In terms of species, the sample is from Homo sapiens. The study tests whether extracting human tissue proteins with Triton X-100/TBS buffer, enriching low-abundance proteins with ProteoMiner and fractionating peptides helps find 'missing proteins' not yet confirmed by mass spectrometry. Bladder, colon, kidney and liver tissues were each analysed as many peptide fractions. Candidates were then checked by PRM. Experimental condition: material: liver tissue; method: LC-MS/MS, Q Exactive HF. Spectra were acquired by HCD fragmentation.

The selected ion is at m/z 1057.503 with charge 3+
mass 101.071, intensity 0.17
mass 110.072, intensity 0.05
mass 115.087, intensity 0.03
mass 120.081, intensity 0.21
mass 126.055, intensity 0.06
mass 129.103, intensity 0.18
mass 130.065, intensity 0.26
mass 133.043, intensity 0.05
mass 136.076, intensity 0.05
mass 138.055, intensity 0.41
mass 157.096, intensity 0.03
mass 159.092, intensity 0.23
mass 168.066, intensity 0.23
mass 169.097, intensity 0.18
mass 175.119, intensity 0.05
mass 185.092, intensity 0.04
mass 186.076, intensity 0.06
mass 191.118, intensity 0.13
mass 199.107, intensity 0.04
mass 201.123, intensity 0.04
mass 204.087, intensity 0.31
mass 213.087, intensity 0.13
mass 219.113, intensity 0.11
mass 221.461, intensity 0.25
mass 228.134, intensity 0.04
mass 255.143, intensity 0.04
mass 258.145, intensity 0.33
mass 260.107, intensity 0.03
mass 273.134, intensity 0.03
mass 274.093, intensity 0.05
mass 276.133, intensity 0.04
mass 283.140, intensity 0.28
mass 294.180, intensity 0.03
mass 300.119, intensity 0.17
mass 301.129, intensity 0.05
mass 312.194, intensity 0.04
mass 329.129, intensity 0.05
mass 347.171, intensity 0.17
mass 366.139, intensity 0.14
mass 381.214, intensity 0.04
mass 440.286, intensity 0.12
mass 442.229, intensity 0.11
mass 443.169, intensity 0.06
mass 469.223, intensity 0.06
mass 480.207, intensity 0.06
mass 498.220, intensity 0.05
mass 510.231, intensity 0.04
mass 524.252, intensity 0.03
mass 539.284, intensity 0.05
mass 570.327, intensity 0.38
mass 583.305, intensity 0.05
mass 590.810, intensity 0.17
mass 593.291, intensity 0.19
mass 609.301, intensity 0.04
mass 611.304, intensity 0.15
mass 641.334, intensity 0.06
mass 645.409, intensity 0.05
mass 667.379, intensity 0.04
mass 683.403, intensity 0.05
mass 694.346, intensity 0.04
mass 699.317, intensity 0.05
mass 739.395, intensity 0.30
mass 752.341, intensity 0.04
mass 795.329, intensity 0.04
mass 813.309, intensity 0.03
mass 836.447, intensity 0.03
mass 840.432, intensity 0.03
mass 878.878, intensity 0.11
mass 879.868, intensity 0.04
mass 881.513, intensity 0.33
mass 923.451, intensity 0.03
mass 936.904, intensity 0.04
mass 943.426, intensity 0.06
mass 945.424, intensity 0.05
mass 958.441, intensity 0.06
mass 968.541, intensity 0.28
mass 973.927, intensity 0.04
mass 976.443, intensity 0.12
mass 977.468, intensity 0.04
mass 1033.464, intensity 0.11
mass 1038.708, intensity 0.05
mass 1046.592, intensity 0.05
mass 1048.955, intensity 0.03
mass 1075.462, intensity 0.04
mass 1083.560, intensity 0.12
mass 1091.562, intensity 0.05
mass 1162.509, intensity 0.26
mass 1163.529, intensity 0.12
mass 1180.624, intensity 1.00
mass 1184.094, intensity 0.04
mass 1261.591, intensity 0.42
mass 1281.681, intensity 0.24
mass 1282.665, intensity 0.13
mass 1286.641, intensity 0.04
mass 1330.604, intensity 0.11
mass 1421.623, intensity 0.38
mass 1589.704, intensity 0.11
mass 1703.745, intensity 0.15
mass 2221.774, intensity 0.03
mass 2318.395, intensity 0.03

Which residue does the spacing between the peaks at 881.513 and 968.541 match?
A difference of 87.028 is observed; it matches serine (S), residue mass 87.032.

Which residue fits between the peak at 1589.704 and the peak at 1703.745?
The gap comes to 114.041. The residue that fits is asparagine (N), residue mass 114.043.

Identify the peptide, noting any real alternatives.
* AFQYVETHGEVC[Carbamidomethyl]PANWTPDSPTIKPSPAA, probability 0.99

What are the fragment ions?
101.071  immonium Q
110.072  immonium H
120.081  immonium F
133.043  immonium C(cam)
136.076  immonium Y
157.096  SP-CO internal
159.092  immonium W
169.097  PA internal
185.092  SP internal
191.118  a2
199.107  TP internal
213.087  PD internal
219.113  b2
258.145  y3
260.107  VC[Carbamidomethyl] internal
273.134  NW-CO internal
276.133  FQ internal
283.140  PAN internal
294.180  PTI-H2O internal
300.119  PDS internal
301.129  NW internal
312.194  PTI internal
329.129  C[Carbamidomethyl]PA internal
347.171  b3
440.286  PTIK internal
442.229  y5
443.169  C[Carbamidomethyl]PAN internal
480.207  b8-NH3++
498.220  PDSPT internal
510.231  b4
570.327  y6
590.810  y12++
609.301  b5
611.304  PDSPTI internal
641.334  y13++
683.403  y7
881.513  y9
936.904  b16-NH3++
945.424  b16++
958.441  b8-H2O
968.541  y10
976.443  b8
1033.464  b9
1083.560  y11
1162.509  b10
1180.624  y12
1261.591  b11
1281.681  y13
1421.623  b12
1589.704  b14
1703.745  b15

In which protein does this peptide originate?
Thioredoxin-dependent peroxide reductase, mitochondrial (PRDX3, P30048), residues 218 to 246.

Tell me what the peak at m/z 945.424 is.
The signal at m/z 945.424 corresponds to b16++, namely the first 16 residues (AFQYVETHGEVCPANW), charge 2+.